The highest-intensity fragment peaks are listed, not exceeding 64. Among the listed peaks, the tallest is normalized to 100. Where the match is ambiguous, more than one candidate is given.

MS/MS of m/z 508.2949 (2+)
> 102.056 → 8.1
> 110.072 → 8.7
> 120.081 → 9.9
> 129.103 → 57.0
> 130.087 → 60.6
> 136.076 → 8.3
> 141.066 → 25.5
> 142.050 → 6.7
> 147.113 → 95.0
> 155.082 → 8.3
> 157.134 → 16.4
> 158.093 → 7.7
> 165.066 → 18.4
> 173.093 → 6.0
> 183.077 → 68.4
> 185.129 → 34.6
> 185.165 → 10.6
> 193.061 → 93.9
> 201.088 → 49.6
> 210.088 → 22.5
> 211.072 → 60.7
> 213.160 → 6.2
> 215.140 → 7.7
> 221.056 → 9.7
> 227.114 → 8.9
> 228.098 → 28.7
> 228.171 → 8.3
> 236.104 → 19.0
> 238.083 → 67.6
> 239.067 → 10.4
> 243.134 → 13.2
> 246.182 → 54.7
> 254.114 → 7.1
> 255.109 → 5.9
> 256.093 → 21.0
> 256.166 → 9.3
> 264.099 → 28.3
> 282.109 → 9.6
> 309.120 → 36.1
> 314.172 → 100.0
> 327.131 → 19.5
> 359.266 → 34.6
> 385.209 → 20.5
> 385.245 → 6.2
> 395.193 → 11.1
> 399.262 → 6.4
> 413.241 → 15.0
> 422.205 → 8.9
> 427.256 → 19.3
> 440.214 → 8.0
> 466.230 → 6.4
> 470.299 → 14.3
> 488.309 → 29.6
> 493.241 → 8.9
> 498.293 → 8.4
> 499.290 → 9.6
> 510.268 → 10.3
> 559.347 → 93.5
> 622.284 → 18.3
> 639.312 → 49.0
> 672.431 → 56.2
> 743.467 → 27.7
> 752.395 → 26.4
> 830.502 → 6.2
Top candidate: [+57.0215]-QSALAELVK (0.70)
Assigned peaks:
102.056 → imm(E)
129.103 → y1-H2O
130.087 → y1-NH3
147.113 → y1
158.093 → a1
228.171 → y2-H2O
246.182 → y2
255.109 → b2-H2O
256.093 → b2-NH3
256.166 → internal ALA
314.172 → internal LAE
327.131 → b3-NH3
359.266 → y3
385.209 → internal ALAE
413.241 → internal AELV
427.256 → internal LAEL
440.214 → b4-NH3
470.299 → y4-H2O
488.309 → y4
499.290 → precursor-H2O^2
510.268 → b5-H2O
559.347 → y5
639.312 → b6-H2O
672.431 → y6
743.467 → y7
752.395 → b7-H2O
830.502 → y8

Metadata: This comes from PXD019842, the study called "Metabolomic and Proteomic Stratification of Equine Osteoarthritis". Taxonomy: Equus caballus. Enzymatic digestion was performed using trypsin. The mass spectrometer used for acquisition was Q Exactive.